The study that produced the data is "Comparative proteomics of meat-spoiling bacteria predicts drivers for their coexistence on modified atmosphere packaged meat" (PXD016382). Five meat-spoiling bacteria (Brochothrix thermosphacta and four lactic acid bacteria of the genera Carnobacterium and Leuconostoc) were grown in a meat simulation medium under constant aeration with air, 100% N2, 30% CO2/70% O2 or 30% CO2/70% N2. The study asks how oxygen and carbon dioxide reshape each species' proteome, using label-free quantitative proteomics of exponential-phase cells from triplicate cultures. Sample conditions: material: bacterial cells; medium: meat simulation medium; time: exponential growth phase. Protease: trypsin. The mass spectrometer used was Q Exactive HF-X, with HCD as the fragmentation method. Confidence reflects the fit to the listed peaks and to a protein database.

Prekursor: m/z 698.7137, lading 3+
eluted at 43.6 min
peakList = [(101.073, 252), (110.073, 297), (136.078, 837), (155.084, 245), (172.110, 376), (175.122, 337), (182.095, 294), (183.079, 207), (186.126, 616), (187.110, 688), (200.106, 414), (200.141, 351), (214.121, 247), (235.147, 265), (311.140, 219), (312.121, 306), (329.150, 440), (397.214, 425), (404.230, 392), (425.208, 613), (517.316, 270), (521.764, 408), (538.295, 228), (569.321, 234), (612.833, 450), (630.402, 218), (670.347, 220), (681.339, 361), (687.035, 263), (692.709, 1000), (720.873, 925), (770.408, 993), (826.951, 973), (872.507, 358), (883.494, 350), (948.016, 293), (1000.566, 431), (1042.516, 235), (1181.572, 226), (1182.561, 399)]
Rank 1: QAEILVTDSHQNQLLTQR
Posterior probability: 99%
Mods: none; Mass error: +15.6 ppm; Share of listed intensity explained: 67%; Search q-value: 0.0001; Measured neutral mass: 2093.119 Da; Order taken from the database: Q1-A2, N12-Q13, T16-Q17
Explained peaks: 101.073 = a1+; 110.073 = Imm-H; 172.110 = a2+; 175.122 = y1+; 182.095 = b2-H2O+; 183.079 = b2-NH3+; 200.106 = b2+; 311.140 = b3-H2O+; 312.121 = b3-NH3+; 329.150 = b3+; 404.230 = y3+; 425.208 = b4-NH3+; 517.316 = y4+; 538.295 = b5-NH3+; 569.321 = y9++; 612.833 = y10++; 630.402 = y5+; 670.347 = y11++; 692.709 = prec-H2O+++; 720.873 = y12++; 770.408 = y13++; 826.951 = y14++; 872.507 = y7+; 883.494 = y15++; 948.016 = y16++; 1000.566 = y8+